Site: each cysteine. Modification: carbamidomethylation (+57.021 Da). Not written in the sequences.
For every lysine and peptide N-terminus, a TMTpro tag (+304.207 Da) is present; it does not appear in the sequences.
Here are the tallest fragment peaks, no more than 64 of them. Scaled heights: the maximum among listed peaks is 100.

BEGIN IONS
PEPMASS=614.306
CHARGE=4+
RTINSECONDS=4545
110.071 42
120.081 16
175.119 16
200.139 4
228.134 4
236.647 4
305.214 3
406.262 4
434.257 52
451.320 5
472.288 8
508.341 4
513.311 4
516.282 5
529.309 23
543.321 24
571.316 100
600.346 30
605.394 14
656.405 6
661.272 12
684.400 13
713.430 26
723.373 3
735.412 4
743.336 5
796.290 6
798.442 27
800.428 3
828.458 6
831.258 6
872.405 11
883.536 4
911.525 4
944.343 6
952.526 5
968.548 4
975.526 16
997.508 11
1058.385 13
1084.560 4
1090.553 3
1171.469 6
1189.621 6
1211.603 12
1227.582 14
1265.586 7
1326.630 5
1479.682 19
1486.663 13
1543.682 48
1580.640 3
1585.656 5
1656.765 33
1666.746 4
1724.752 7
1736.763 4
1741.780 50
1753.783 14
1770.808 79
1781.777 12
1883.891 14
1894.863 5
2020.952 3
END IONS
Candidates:
- EHINLGCDVDFDIAGPSIR with a sodium ion in place of a proton (+21.982 Da); the site is not settled (fairly high, 90%)
Protein match: Non-selective voltage-gated ion channel VDAC1 (Vdac1, Q9Z2L0)
Neutral mass: 2453.195 Da
What each peak is:
imm. H	110.07
imm. F	120.08
y1	175.12
y4-17^2+	228.13
y4^2+	236.65
whole tag	305.21
a1	406.26
b1	434.26
y4	472.29
y5	529.31
a2	543.32
b2	571.32
y6	600.35
a3	656.41
b3	684.40
y7	713.43
b4	798.44
y8	828.46
a5	883.54
b5	911.53
b6	968.55
y9	975.53
y10	1090.55
y11	1189.62
b8	1265.59
y12	1326.63
b10	1479.68
y13	1486.66
y14	1543.68
y15	1656.77
b12-17	1724.75
b12	1741.78
y16-17	1753.78
y16	1770.81
y17	1883.89
y18	2020.95

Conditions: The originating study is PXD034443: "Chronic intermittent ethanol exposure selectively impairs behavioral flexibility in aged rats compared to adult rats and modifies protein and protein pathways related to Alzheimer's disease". Species sampled: Rattus norvegicus. Recorded for this sample: material: hippocampus; time: young adult (8 weeks old at start); tmt mix: ethanol gavage and water gavage rats; fraction: 17. Digestion was done with trypsin. Instrument: Q Exactive HF.